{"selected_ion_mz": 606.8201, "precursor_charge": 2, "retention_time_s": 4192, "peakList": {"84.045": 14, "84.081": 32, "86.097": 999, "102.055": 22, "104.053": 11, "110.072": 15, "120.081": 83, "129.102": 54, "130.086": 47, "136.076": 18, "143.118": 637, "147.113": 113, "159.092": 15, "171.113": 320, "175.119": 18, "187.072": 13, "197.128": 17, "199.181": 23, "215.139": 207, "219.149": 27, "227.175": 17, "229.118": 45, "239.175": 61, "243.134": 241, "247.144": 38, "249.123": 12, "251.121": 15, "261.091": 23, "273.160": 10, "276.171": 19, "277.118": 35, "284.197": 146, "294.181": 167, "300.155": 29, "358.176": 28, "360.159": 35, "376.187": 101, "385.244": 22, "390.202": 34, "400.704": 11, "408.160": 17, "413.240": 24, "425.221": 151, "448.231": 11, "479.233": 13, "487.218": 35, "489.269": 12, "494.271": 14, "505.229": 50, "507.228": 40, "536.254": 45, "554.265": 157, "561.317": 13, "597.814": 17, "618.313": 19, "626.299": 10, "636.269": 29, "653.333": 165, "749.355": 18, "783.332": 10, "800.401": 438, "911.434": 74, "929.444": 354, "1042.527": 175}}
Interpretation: GLLEFVEMFK, probability 99%
Mods: none
Precursor mass error: -0.3 ppm
Backbone bonds with an ion: 8 of 9
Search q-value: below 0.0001
Source protein: Serine protein kinase (prkA, Q0K3C7)
Protein positions: 253-262
Observed mass: 1211.626 Da
Order not fixed by the main ion series: G1-L2
Ions assigned: L/I immonium (86.097) | a2 (143.118) | y6 (800.401) | y7 (929.444) | b2 (171.113) | internal LE (243.134) | internal LE-CO (215.139) | y8 (1042.527) | y2 (294.181) | y5 (653.333) | y4 (554.265) | y3 (425.221) | b3 (284.197) | y1 (147.113) | internal EFV (376.187) | F immonium (120.081) | y7-H2O (911.434) | y1-H2O (129.102) | internal EFVE (505.229) | y1-NH3 (130.086) | internal VE (229.118) | y4-H2O (536.254) | internal FVEM (507.228) | internal FV (247.144) | internal VEM (360.159) | internal EF (277.118) | internal LEF (390.202) | K-NH3 immonium (84.081) | internal EFV-H2O (358.176) | internal FV-CO (219.149) | b4 (413.240) | internal LL-CO (199.181) | internal EM (261.091) | E immonium (102.055) | a4 (385.244) | y2-H2O (276.171) | precursor-H2O(2+) (597.814) | internal EMF (408.160) | internal LL (227.175) | E-H2O immonium (84.045) | internal EF-CO (249.123) | internal LEFV (489.269) | y6(2+) (400.704) | M immonium (104.053)

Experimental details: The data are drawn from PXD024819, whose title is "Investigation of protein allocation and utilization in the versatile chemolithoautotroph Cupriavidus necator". The analysed material came from Cupriavidus necator H16. Experimental condition: strain: H16 (DSM 428); genome: GCA_000009285.2; material: whole cells; setting: chemostat steady state; medium: minimal medium, ammonium limitation (fructose carbon source); dilution rate: 0.20 per hour. Cleavage enzyme: trypsin. The instrument was Q Exactive HF, and the fragmentation method was HCD.